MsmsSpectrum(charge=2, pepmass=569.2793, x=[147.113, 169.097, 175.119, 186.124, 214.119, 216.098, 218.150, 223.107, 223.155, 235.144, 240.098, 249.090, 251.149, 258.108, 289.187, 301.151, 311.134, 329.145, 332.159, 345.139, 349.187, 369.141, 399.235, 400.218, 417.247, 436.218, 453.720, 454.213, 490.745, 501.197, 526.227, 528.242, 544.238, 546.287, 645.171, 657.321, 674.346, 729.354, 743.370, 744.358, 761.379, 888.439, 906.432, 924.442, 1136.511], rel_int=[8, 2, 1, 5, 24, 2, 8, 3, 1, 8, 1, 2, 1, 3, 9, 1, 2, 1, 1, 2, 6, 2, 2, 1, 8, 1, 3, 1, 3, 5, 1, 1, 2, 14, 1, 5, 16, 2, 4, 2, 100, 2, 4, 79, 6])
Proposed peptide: GGVYSQEQAAK
Estimated confidence: confident, 99%
Alternative assignments: n/a
Modified residues: none
Elemental formula: C48H76N14O18
Backbone bonds with an ion: 8 of 10
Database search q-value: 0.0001
Source protein: Guanine nucleotide-binding protein-like 3-like protein (Gnl3l, Q6PGG6)
Matched peaks:
m/z 761.379: y7
m/z 924.442: y8
m/z 214.119: b3
m/z 674.346: y6
m/z 546.287: y5
m/z 289.187: y3
m/z 417.247: y4
m/z 147.113: y1
m/z 218.150: y2
m/z 657.321: y6-NH3
m/z 186.124: a3
m/z 906.432: y8-H2O
m/z 743.370: y7-H2O
m/z 258.108: internal QE
m/z 453.720: y8-H2O²⁺
m/z 216.098: internal SQ
m/z 744.358: y7-NH3
m/z 345.139: internal SQE
m/z 311.134: internal EQA-H2O
m/z 399.235: y4-H2O
m/z 329.145: internal EQA
m/z 454.213: y8-NH3²⁺
m/z 240.098: internal QE-H2O
m/z 400.218: y4-NH3

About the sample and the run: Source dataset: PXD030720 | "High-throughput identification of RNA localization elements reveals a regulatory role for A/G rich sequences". The sample under study is from Mus musculus. Conditions of this sample: material: RNA pull-down eluate from differentiated neuronal cell lysate; extract: desthiobiotinylated RNA affinity purification. Digestion was done with trypsin. The instrument used was Q Exactive HF. Note that fragments of known charge are reported as if singly charged.